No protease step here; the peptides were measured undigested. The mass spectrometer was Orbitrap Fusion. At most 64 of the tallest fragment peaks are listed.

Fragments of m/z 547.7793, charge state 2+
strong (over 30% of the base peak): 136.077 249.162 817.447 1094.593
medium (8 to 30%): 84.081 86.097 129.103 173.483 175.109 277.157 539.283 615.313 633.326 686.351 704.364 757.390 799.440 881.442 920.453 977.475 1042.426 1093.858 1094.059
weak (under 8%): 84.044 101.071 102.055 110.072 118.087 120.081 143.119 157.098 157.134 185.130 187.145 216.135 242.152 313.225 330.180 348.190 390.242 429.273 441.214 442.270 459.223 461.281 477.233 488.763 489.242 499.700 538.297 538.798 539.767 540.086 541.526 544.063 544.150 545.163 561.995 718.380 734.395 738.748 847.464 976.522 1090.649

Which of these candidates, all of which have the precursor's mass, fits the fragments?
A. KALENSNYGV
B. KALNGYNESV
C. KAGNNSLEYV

A
How many b and y ions does each candidate match? 8 for A, 4 for B and 3 for C.

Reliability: very strong
Ions assigned:
y1: 118.087
y2: 175.109
b3: 313.225
b4: 442.270
b7: 757.390
b8: 920.453
b9: 977.475
b9^2: 489.242
y2-H2O: 157.098
b5-H2O: 538.297
b5-NH3: 539.283
E-H2O immonium: 84.044
K-NH3 immonium: 84.081
L/I immonium: 86.097
E immonium: 102.055
Y immonium: 136.077